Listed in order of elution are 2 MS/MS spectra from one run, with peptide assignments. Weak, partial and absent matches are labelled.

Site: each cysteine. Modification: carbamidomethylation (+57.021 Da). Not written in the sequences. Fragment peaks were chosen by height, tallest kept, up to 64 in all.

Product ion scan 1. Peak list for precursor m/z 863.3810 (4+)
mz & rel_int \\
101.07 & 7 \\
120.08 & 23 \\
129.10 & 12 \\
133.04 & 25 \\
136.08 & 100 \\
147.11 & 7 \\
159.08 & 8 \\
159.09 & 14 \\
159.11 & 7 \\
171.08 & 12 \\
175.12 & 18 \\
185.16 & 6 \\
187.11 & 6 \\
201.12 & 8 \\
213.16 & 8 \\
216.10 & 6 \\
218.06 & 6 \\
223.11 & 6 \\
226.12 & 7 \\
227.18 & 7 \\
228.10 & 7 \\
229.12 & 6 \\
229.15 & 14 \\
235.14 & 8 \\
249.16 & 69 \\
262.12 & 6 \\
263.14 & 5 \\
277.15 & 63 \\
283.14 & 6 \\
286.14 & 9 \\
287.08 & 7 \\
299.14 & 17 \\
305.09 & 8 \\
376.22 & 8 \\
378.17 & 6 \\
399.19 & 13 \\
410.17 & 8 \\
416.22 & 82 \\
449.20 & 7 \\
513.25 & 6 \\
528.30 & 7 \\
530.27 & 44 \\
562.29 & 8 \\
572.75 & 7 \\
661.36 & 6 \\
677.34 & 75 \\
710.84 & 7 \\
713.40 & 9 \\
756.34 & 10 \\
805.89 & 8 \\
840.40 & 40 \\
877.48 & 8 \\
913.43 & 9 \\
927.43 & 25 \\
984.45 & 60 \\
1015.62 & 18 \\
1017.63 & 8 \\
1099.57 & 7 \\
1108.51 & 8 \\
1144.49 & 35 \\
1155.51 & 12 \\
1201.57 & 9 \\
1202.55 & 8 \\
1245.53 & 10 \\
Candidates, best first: no peptide assigned
Observed mass: 3449.495 Da

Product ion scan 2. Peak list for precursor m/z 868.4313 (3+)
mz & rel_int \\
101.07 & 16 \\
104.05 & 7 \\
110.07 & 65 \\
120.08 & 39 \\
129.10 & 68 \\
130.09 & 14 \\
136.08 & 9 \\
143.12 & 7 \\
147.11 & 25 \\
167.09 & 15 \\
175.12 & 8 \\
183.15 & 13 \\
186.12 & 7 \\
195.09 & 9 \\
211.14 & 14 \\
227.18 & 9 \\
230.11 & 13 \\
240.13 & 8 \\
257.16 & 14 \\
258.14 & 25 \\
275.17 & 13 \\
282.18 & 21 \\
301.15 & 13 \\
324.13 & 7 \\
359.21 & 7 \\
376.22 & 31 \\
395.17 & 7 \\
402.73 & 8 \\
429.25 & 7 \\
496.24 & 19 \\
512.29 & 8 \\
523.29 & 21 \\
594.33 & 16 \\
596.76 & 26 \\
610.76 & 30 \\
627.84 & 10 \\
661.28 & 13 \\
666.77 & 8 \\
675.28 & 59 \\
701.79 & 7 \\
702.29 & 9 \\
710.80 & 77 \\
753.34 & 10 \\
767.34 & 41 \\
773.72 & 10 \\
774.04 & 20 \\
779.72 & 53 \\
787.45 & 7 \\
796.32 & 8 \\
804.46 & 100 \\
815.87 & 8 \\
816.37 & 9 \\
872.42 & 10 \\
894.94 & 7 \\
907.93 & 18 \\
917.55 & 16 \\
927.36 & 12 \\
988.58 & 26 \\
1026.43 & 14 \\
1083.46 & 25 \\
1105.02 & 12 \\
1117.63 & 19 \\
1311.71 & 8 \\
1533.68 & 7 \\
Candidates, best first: not identified
Observed mass: 2602.272 Da

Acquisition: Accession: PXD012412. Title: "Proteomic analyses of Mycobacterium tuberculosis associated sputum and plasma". Species listed for the study: Mycobacterium tuberculosis and Homo sapiens. Proteomic survey of sputum and blood plasma from people with active tuberculosis, latent tuberculosis and healthy individuals, aiming to find biomarkers that distinguish infection outcomes. Experimental condition: extract: FASP tryptic digest. enzyme=trypsin. Instrument: Q Exactive (fragmentation by HCD).